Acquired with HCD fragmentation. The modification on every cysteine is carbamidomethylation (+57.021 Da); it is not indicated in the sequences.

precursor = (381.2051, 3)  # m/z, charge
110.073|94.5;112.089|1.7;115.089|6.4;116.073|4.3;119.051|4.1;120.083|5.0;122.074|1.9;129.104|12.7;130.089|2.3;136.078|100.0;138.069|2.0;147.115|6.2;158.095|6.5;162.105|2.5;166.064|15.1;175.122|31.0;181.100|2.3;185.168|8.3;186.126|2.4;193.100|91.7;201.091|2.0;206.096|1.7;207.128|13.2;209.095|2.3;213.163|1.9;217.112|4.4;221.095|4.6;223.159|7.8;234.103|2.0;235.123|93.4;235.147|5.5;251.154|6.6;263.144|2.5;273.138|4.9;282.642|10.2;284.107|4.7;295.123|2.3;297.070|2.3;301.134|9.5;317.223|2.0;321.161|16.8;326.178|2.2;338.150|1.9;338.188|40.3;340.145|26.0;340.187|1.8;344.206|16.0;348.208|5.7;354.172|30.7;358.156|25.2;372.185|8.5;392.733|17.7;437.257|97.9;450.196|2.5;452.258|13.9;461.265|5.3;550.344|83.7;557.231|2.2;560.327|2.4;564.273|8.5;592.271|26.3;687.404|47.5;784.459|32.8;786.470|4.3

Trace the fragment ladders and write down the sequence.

Neutral mass 1140.593 Da (precursor m/z 381.2051, 3+).

The y ladder begins at 19.018 (water plus a proton) and is read from the C-terminus:
y1 175.122: +156.104 = R
y2 338.188: +163.066 = Y
y3 437.257: +99.069 = V
y4 550.344: +113.087 = L/I
y5 687.404: +137.060 = H
y6 784.459: +97.055 = P
From: last y ion; to: whole peptide (MH+); difference: 357.14 = a stretch that the mass alone does not identify

b-ion ladder, read starting at the N-terminus, from a single proton (1.007):
b2 221.095: +220.088 = a gap that may be G + Y (this step gives no order)
b3 358.156: +137.061 = H
b5 592.271: +234.115 = a gap that may be A + Y, or F + S, or H + P (this step gives no order)

So far the sequence reads [220.088 Da]HPHLVYR, with masses in place of the unread parts. Read L as L or I.

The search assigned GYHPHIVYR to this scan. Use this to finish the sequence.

220.088 = GY (calculated 220.085)
Its calculated mass is 1140.583 Da, and the precursor gives 1140.593.

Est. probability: 0.99
Assigned peaks:
* 110.073 = imm. H
* 112.089 = imm. R-NH3
* 136.078 = imm. Y
* 158.095 = y1-NH3
* 175.122 = y1
* 185.168 = internal IV-CO
* 193.100 = a2
* 207.128 = internal HP-CO
* 213.163 = internal IV
* 221.095 = b2
* 223.159 = internal HI-CO
* 235.123 = internal HP
* 235.147 = internal VY-CO
* 251.154 = internal HI
* 263.144 = internal VY
* 273.138 = internal YH-CO
* 301.134 = internal YH
* 321.161 = y2-NH3
* 338.188 = y2
* 340.145 = b3-H2O
* 344.206 = y5(2+)
* 348.208 = internal PHI
* 358.156 = b3
* 372.185 = internal HPH
* 392.733 = y6(2+)
* 437.257 = y3
* 461.265 = y7(2+)
* 550.344 = y4
* 564.273 = a5
* 592.271 = b5
* 687.404 = y5
* 784.459 = y6